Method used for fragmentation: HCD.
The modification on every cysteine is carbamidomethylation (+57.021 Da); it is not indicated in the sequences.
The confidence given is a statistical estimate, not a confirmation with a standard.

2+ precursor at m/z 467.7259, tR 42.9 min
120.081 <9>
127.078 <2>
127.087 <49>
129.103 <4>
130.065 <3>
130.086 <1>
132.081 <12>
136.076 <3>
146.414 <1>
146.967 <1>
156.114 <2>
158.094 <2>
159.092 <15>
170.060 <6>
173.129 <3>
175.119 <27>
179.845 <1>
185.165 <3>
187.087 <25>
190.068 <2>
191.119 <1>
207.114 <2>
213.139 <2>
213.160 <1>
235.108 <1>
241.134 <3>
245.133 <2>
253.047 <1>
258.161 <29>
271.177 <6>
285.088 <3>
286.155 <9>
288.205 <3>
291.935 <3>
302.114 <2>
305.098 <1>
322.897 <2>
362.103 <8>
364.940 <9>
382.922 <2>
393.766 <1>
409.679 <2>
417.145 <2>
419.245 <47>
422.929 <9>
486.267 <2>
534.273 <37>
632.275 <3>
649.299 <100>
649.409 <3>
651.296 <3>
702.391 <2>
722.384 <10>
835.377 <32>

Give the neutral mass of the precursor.
933.437 Da, found by subtracting 1.00728 from the m/z and multiplying the difference by 2.

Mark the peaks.
158.094 y1-NH3, 159.092 imm. W, 175.119 y1, 245.133 int ML, 258.161 a2, 271.177 y2-NH3, 286.155 b2, 288.205 y2, 302.114 int WD, 362.103 int DDM, 409.679 y6-NH3++, 417.145 int WDD, 419.245 y3, 534.273 y4, 632.275 y5-NH3, 649.299 y5, 835.377 y6

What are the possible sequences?
  VWDDMLR (prob. 0.99)

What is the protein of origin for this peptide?
Hexosaminidase D (HEXD, Q8WVB3), residues 196 to 202.

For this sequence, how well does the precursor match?
The theoretical value, m/z 467.7262, yields a relative error of -0.6 ppm.

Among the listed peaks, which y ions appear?
y1, y2, y3, y4, y5 and y6.

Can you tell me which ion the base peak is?
The annotation at m/z 649.299 is y5, which stands for the last 5 residues (DDMLR), charge 1+.